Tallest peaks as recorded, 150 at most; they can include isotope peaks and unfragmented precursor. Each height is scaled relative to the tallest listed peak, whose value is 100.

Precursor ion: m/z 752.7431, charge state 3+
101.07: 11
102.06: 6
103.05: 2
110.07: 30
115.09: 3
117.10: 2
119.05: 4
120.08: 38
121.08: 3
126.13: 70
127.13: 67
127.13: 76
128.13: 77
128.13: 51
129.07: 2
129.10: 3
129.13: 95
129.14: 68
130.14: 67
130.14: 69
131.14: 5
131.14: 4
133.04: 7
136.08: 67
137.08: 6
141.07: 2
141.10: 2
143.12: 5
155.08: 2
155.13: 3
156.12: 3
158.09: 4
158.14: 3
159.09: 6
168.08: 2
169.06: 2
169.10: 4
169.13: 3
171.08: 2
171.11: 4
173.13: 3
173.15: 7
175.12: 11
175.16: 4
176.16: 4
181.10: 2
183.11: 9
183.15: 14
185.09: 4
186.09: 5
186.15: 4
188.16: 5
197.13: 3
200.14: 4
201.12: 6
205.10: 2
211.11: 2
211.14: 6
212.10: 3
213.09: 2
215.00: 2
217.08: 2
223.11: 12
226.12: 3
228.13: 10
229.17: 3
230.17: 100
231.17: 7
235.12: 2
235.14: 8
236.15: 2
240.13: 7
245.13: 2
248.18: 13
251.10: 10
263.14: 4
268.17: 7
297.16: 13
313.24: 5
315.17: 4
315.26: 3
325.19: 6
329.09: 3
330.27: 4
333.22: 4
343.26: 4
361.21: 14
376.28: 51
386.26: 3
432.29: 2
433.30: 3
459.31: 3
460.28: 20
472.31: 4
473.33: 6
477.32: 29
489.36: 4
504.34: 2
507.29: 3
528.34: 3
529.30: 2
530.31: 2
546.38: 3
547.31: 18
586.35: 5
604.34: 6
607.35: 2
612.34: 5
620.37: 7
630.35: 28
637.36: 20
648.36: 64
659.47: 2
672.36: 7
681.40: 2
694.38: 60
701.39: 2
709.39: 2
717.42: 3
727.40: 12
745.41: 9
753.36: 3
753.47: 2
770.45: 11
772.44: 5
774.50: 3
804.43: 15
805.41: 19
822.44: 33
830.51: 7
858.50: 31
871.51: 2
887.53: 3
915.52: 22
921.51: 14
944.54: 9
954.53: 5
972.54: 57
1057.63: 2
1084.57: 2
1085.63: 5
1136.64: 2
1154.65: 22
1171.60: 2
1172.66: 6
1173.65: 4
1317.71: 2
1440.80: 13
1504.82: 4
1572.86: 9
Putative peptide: (tmt)-MVSTPIGGLSYVQGC(cam)TK(tmt)
Assignment confidence: very high
PTMs: a TMT 6/10/11-plex tag on the N-terminus, carbamidomethylation on C15 and a TMT 6/10/11-plex tag on K17 | Molecular formula: C93[13C]8H168N22[15N]2O29S2 | Calculated monoisotopic mass: 2255.2060 Da | Cleavages seen: 16 of 16 | Protein: Medium-chain acyl-CoA ligase ACSF2, mitochondrial (ACSF2, Q96CM8) | Organism: Homo sapiens | Residues the ladder does not order: none
Fragment annotation: 101.07: immonium Q, 126.13: reporter ion, 127.13: reporter ion, 127.13: reporter ion, 128.13: reporter ion, 128.13: reporter ion, 129.13: reporter ion, 129.14: reporter ion, 130.14: reporter ion, 130.14: reporter ion, 131.14: reporter ion, 131.14: reporter ion, 133.04: immonium C(cam), 136.08: immonium Y, 137.08: immonium Y iso1, 143.12: int(IG-CO), 158.09: int(QG-CO), 171.11: int(IG), 173.13: int(LS-CO), 183.11: int(LS-H2O), 183.15: int(PI-CO), 186.09: int(QG), 200.14: int(VQ-CO), 201.12: int(LS), 211.14: int(PI), 223.11: int(SY-CO), 228.13: int(VQ), 230.17: cleaved tag, 231.17: cleaved tag iso1, 235.14: int(YV-CO), 236.15: int(YV-CO) iso1, 251.10: int(SY), 263.14: int(YV), 268.17: int(PIG), 315.17: int(GGLS), 325.19: int(PIGG), 333.22: a1, 361.21: b1, 376.28: y1, 432.29: a2, 459.31: y2-H2O, 460.28: b2, 477.32: y2, 529.30: b3-H2O, 547.31: b3, 620.37: a4, 630.35: b4-H2O, 637.36: y3, 648.36: b4, 694.38: y4, 717.42: a5, 727.40: b5-H2O, 745.41: b5, 804.43: y5-H2O, 805.41: y5-NH3, 822.44: y5, 830.51: a6, 858.50: b6, 887.53: a7, 915.52: b7, 921.51: y6, 944.54: a8, 954.53: b8-H2O, 972.54: b8, 1057.63: a9, 1084.57: y7, 1085.63: b9, 1154.65: b10-H2O, 1171.60: y8, 1172.66: b10, 1317.71: b11-H2O

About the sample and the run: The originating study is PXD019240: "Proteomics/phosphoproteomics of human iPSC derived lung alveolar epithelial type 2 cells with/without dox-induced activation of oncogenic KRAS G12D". Sample source (organism): Homo sapiens. Recorded for this sample: strain: iPSC line with NKX2-1 GFP and SFTPC tdTomato reporters; material: iPSC-derived alveolar epithelial type 2 cells; genotype: doxycycline-inducible KRAS G12D in AAVS1; extract: whole proteome; tmt mix: doxycycline vs vehicle. Proteolytic enzyme: trypsin. Mass spectrometer: Q Exactive HF-X. Fragments with a clear isotope pattern were recalculated as singly charged ions.